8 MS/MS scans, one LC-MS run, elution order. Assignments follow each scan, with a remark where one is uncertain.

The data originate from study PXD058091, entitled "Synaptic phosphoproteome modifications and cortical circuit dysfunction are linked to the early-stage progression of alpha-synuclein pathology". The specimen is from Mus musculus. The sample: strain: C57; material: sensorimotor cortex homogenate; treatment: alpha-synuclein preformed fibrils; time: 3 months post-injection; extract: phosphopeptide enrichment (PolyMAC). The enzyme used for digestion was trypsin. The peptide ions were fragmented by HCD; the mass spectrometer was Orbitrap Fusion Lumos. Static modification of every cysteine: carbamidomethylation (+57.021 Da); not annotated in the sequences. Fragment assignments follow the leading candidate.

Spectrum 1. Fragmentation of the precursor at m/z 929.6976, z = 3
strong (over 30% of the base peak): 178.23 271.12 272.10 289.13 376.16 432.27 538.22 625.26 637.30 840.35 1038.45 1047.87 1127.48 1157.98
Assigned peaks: b2-H2O at 271.12, b2-NH3 at 272.10, b2 at 289.13, b3 at 376.16, y5 at 538.22, y6 at 625.26, y8 at 840.35, y10 at 1038.45
Proposed peptide: CKSPT[Phospho]SDHVN[Deamidated]GHCTSPTSQSCSSGK [65%]; or CKSPTSDHVNGHCTS[Phospho]PTSQSCSSGK picked at isotope +1 [15%]

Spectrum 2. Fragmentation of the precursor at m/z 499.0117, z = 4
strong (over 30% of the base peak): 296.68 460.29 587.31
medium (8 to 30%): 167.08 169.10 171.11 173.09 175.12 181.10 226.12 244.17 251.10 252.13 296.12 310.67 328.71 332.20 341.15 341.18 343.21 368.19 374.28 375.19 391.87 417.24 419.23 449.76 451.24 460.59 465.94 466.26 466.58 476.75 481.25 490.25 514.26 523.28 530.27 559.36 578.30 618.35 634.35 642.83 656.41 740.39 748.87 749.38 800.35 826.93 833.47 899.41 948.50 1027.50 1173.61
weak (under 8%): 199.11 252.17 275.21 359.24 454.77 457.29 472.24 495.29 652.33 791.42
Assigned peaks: b2 at 169.10, b3-H2O at 252.13, y2 at 275.21, internal-S[Dehydrated]PE at 296.12, internal-PQD at 341.15, b4 at 341.18, y3 at 374.28, y10+++ at 391.87, y7++ at 417.24, internal-KEDV at 472.24, y13+++ at 490.25, y9-NH3++ at 530.27, y10-H2O++ at 578.30, y10++ at 587.31, y5 at 618.35, y11-H2O++ at 642.83, y14++ at 791.42, y15++ at 826.93, y7 at 833.47, y8 at 948.50, y10 at 1173.61
Proposed peptide: APTAALS[Dehydrated]PEPQDSKEDVKK [50%]; or APTAALSPE[Dehydrated]PQDSKEDVKK [40%]
Positional isomers that this scan does not fully resolve.

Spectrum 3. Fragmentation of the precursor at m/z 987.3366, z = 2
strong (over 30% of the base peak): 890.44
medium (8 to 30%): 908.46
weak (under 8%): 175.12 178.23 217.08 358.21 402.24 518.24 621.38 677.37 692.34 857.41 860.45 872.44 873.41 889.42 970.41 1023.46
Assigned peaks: b2 at 217.08, y3 at 358.21, y4 at 518.24, y7 at 857.41
Proposed peptide: SETS[Phospho]S[Phospho]NPSS[Phospho]PEICPNK [15%]; or SET[Phospho]SS[Phospho]NPSS[Phospho]PEICPNK [10%]; or SET[Phospho]S[Phospho]SNPSS[Phospho]PEICPNK [10%]; or SETSS[Phospho]NPS[Phospho]S[Phospho]PEICPNK [5%]
Positional isomers that this scan does not fully resolve.

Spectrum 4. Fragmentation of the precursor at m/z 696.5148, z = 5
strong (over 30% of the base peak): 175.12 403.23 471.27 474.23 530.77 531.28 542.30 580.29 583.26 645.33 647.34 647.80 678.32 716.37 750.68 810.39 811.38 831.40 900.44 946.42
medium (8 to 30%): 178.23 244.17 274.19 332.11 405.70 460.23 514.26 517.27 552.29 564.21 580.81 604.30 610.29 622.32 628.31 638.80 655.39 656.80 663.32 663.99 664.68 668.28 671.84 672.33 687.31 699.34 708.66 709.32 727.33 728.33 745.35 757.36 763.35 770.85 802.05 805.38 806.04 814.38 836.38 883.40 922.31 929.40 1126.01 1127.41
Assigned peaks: y1 at 175.12, y2 at 274.19, internal-TDD at 332.11, y3 at 403.23, b7++ at 405.70, b8++ at 474.23, y4-NH3 at 514.26, b9++ at 530.77, y4 at 531.28, b5 at 583.26, b11-NH3++ at 622.32, y5-NH3 at 628.31, y5 at 645.33, y6-NH3 at 699.34, b18+++ at 708.66, y6 at 716.37, b7 at 810.39, y7-NH3 at 814.38, y7 at 831.40, b16-H3PO4++ at 900.44, y8-NH3 at 929.40, y8 at 946.42, b20-NH3++ at 1126.01
Proposed peptide: RHSSDINHLVTQGRES[Phospho]PEGSYTDDANQEVR picked at isotope +1 [60%]; or RHSSDINHLVT[Phospho]QGRESPEGSYTDDANQEVR picked at isotope +1 [30%]; or RHSSDINHLVTQGRESPEGS[Phospho]YTDDANQEVR picked at isotope +1 [5%]
Positional isomers that this scan does not fully resolve.

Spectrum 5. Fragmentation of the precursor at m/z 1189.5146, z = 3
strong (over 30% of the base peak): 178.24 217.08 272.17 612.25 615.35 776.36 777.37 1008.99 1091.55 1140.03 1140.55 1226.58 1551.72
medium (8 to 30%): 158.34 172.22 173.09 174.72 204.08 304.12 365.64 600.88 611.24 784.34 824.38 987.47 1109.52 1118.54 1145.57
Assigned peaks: b2 at 217.08, y2 at 272.17, b3 at 304.12, y6 at 615.35, y14++ at 776.36, y15-NH3++ at 824.38, y9 at 987.47, y19++ at 1008.99, y14 at 1551.72
Proposed peptide: TDSFSNTASSPDATS[Phospho]PTGPLPSDQHQEDSGKAPR picked at isotope +1 [20%]; or TDSFSNTASS[Phospho]PDATSPTGPLPSDQHQEDSGKAPR picked at isotope +1 [15%]; or TDSFSNTAS[Phospho]SPDATSPTGPLPSDQHQEDSGKAPR picked at isotope +1 [5%]
Positional isomers that this scan does not fully resolve.

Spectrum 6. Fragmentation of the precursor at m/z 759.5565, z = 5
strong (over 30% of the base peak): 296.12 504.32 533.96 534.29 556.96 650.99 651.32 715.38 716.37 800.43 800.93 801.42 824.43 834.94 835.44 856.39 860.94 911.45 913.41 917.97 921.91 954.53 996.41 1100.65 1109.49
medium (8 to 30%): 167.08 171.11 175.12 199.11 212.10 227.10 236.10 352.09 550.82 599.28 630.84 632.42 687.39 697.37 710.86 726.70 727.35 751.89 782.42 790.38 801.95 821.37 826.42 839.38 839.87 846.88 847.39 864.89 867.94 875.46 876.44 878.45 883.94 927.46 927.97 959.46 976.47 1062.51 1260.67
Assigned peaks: a2 at 171.11, b2 at 199.11, internal-NP at 212.10, internal-PE at 227.10, b3-H2O at 296.12, internal-PSS[Phospho] at 352.09, y4 at 504.32, y13+++ at 533.96, y13+++ 13C at 534.29, y9++ at 550.82, y10++ at 630.84, y5 at 632.42, y16+++ at 650.99, y16+++ 13C at 651.32, y11++ at 687.39, y13++ at 800.43, y13++ 13C at 800.93, b16++ at 821.37, y14-H3PO4++ at 834.94, y14-H3PO4++ 13C at 835.44, b17-NH3++ at 856.39, b17++ at 864.89, y15-H3PO4++ at 878.45, y14++ at 883.94, b18-NH3++ at 913.41, b18++ at 921.91, y15++ at 927.46, b10 at 996.41, y9 at 1100.65, b11 at 1109.49, y10 at 1260.67
Proposed peptide: TPDGGHSSQEIKSETSSNPSS[Phospho]PEICPNKEKPFIK picked at isotope +1 [85%]

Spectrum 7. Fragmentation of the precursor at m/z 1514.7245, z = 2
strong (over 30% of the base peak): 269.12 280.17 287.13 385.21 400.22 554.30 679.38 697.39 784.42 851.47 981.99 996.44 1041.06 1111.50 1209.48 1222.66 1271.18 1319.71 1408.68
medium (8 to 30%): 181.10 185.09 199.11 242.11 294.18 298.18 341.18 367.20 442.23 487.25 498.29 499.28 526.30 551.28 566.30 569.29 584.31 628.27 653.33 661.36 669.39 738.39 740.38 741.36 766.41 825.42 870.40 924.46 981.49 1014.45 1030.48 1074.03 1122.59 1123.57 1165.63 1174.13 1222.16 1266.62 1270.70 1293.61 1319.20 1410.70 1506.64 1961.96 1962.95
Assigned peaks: y2-H3PO4 at 185.09, y3-H3PO4 at 242.11, b3-H2O at 269.12, internal-PTV-H2O at 280.17, b3 at 287.13, internal-PPV at 294.18, internal-PTV at 298.18, internal-PTVS at 385.21, b4 at 400.22, internal-PPVM[Oxidation]I at 554.30, internal-PTVSPS at 569.29, internal-PHTEY at 628.27, a7 at 669.39, b7-H2O at 679.38, b7 at 697.39, internal-PHTEYI at 741.36, b8-H2O at 766.41, b8 at 784.42, y18-H3PO4++ at 981.49, y18-H3PO4++ 13C at 981.99, y9-H3PO4 at 1014.45, y18++ at 1030.48, y10-H3PO4 at 1111.50, y10 at 1209.48, y13-H3PO4 at 1408.68, y13 at 1506.64, y18-H3PO4 at 1961.96, y18-H3PO4 13C at 1962.95
Proposed peptide: GTQLPTVSPSPPVM[Oxidation]IPTVPHTEYIEGS[Phospho]P picked at isotope +1 [60%]; or GTQLPTVSPSPPVM[Oxidation]IPTVPHT[Phospho]EYIEGSP picked at isotope +1 [25%]
Positional isomers that this scan does not fully resolve.

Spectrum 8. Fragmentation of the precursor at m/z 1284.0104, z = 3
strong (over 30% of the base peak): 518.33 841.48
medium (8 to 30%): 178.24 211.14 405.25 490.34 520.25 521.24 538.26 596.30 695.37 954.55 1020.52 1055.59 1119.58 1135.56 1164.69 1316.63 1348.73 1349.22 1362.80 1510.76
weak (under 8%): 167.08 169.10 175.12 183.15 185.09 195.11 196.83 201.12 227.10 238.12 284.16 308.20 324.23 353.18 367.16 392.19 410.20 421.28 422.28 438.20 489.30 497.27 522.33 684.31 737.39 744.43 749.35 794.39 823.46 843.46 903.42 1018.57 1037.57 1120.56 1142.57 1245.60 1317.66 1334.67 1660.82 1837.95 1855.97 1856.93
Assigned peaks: b3-H2O at 238.12, internal-PLL at 324.23, internal-TPGP at 353.18, internal-PGPD at 367.16, internal-PPPL at 405.25, b5-H3PO4 at 410.20, internal-PPLL at 421.28, internal-PGPDA at 438.20, y5 at 489.30, internal-PPPLL at 518.33, internal-PTPLL at 522.33, b6-H3PO4 at 538.26, y8 at 744.43, y9-H2O at 823.46, y9 at 841.48, y10 at 954.55, b11-H3PO4 at 1055.59, b11-H2O at 1135.56, y12 at 1164.69, y29++ at 1348.73, y29++ 13C at 1349.22, y14 at 1362.80
Proposed peptide: ASPAT[Phospho]QPPPLLPPSTPGPDATVVGSAPTPLLPPSATAAVK picked at isotope +1 [30%]; or AS[Phospho]PATQPPPLLPPSTPGPDATVVGSAPTPLLPPSATAAVK picked at isotope +1 [25%]
Positional isomers that this scan does not fully resolve.